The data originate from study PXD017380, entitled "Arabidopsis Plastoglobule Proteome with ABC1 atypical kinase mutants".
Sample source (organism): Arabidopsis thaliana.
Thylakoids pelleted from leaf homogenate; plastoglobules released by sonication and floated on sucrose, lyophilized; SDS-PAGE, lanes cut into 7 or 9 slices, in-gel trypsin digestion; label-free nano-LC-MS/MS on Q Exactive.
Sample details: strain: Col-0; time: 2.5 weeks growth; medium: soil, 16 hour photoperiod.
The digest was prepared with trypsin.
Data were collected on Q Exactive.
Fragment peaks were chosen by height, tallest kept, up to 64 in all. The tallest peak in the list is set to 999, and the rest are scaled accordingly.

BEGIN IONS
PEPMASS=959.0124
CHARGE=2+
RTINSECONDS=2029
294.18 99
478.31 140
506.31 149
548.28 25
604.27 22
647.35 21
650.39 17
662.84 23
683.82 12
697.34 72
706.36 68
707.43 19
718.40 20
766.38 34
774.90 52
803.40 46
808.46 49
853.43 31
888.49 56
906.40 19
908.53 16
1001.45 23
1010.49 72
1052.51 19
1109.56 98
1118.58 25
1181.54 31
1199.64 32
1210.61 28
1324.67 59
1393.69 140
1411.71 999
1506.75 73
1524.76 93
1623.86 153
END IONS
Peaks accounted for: 294.18 = y2 +FK, 650.39 = y6, 808.46 = y8 +TG, 1199.64 = y11 +YEV, 706.36 = y13++ +PD, 774.90 = y14++ +H, 803.40 = y15++ +G, 506.31 = b5, 718.40 = b7 +PD, 1010.49 = b9 +YE, 1109.56 = b10 +V, 1210.61 = b11 +T, 1324.67 = b13 +GG, 662.84 = b13++, 1411.71 = b14 +S, 1524.76 = b15 +I, 1623.86 = b16 +V, 766.38 = y14-NH3++, 1393.69 = b14-H2O, 697.34 = b14-H2O++, 1506.75 = b15-H2O, 478.31 = a5, 604.27 = int(PDYEV)
Candidates, best first:
- VLVGHPDYEVTGGSIVFK (very strong)
Mods: none
Chemical formula: C89H137N21O26
Calculated monoisotopic mass: 1916.0044 Da
Intensity explained: 90%
Measured neutral mass: 1916.010 Da